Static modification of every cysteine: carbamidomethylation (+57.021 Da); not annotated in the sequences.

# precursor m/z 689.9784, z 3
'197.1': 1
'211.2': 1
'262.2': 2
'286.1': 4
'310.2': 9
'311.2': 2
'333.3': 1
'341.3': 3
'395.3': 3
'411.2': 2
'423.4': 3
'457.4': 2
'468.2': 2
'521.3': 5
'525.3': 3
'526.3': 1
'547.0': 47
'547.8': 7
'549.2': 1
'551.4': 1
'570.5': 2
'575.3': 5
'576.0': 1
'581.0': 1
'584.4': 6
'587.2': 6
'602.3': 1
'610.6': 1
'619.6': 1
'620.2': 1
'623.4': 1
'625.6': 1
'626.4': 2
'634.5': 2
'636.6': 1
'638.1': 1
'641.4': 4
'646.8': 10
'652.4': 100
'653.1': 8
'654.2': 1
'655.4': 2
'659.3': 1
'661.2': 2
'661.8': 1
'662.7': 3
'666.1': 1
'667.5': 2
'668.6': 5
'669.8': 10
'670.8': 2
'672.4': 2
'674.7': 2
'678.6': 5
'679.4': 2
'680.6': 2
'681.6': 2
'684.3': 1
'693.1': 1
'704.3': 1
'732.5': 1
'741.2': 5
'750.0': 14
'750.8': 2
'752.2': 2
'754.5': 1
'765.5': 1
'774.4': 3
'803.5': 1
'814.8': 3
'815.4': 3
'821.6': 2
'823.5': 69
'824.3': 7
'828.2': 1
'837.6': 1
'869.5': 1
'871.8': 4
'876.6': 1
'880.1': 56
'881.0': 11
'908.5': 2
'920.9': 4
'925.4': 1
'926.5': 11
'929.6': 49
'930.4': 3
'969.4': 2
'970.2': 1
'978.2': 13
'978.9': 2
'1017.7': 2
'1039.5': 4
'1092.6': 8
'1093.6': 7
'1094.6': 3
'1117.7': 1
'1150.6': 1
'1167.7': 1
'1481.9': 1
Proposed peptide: IPVIFCCENNHYGMGTR (firm, 99%)
Modifications: only the fixed ones
Theoretical neutral mass: 2066.9125 Da
Error: +0.4 ppm
Matched intensity: 58%
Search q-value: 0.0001
Source protein: pyruvate dehydrogenase (acetyl-transferring) (Tb10.389.0890, Q388X3)
Position in protein: 207-223
Peak assignments:
b3 310.2
a4 395.3
b4 423.4
y5 521.3
y9++ 525.3
y14+++ 587.2
y16-NH3+++ or y16-H2O+++ 646.8
y16+++ 652.4
y11++ 669.8
y12++ 750.0
b12++ 774.4
y13++ 823.5
y14++ 880.1
y15++ 929.6
y16++ 978.2

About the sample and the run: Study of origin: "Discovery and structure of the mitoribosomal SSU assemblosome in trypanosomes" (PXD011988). Source species: Trypanosoma brucei brucei TREU927. Experimental condition: strain: TREU927; material: affinity-purified mitoribosomal small subunit assembly intermediate. Proteins were proteolysed with trypsin. Tandem mass spectra were obtained on LTQ Orbitrap Elite. The fragment scans are low resolution (about ±0.5 m/z).